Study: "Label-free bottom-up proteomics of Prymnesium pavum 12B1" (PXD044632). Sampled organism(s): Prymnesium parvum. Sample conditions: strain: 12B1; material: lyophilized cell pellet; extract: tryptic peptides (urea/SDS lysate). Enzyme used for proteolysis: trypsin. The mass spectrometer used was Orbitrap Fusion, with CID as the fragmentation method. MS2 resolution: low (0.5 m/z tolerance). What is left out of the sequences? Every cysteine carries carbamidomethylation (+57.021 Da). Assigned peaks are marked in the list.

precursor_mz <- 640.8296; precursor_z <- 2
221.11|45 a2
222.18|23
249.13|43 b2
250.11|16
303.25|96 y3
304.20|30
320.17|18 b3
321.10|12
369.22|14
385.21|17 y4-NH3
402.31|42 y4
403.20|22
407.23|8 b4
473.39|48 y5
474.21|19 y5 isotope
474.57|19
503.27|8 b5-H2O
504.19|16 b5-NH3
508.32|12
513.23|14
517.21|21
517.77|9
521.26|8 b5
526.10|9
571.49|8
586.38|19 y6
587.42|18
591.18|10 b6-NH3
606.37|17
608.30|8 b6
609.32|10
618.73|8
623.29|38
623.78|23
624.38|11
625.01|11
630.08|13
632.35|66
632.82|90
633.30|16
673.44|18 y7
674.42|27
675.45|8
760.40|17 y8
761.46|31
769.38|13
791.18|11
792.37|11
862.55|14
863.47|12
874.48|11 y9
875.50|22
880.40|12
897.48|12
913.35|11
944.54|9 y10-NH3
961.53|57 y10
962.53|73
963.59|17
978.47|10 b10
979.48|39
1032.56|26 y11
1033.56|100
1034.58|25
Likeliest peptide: TFASNSSLAVGAR
Confidence: 0.99
Not ruled out: nothing close
Modifications: none | Formula: C54H89N17O19 | Theoretical neutral mass: 1279.6521 Da | Precursor mass error: -5.8 ppm | Neutral mass: 1279.645 Da | Residues the ladder does not order: T1-F2, G11-R13